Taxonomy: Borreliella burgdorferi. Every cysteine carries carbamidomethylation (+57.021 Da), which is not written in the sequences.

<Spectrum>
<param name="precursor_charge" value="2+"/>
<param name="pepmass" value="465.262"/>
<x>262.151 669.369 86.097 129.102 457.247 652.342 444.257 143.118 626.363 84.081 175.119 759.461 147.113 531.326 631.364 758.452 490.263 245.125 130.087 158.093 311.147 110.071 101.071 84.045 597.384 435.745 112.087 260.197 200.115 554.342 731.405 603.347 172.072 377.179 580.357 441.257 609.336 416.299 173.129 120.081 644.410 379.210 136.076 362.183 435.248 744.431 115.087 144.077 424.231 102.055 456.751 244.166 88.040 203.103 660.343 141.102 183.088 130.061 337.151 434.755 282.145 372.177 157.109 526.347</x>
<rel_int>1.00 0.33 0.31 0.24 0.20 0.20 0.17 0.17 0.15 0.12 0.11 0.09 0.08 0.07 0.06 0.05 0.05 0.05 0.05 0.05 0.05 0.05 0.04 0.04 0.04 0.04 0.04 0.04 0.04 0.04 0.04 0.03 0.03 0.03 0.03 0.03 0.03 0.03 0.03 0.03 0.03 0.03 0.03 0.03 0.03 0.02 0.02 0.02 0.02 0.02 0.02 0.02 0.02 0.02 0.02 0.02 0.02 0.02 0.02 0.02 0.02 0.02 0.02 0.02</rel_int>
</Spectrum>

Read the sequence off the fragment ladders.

Precursor m/z 465.262, charge 2+, neutral mass 928.509 Da.

y series, read from the C-terminus, starting from water plus a proton (19.018):
y1 175.119: +156.101 = R
y2 262.151: +87.032 = S
y3 377.179: +115.028 = D
y4 490.263: +113.084 = L/I
y5 603.347: +113.084 = L/I
y6 731.405: +128.058 = Q
Final y -> MH+: 198.11 = possibly P + T (order not shown)

So far the sequence reads (198.11 Da)QLLDSR, with masses in place of the unread parts. L is written for L/I.

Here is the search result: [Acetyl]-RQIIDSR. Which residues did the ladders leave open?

The gap of 198.11 is [Acetyl]-R, calculated 198.112.
Total: 928.509 Da calculated, 928.509 Da from the precursor.

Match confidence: confident
Labelled peaks: 175.119 -> y1 | 262.151 -> y2 | 377.179 -> y3 | 490.263 -> y4 | 603.347 -> y5 | 731.405 -> y6 | 157.109 -> y1-H2O | 158.093 -> y1-NH3 | 245.125 -> y2-NH3 | 456.751 -> precursor-NH3++ | 84.045 -> immonium Q-NH3 | 86.097 -> immonium L/I | 88.040 -> immonium D | 101.071 -> immonium Q | 112.087 -> immonium R-NH3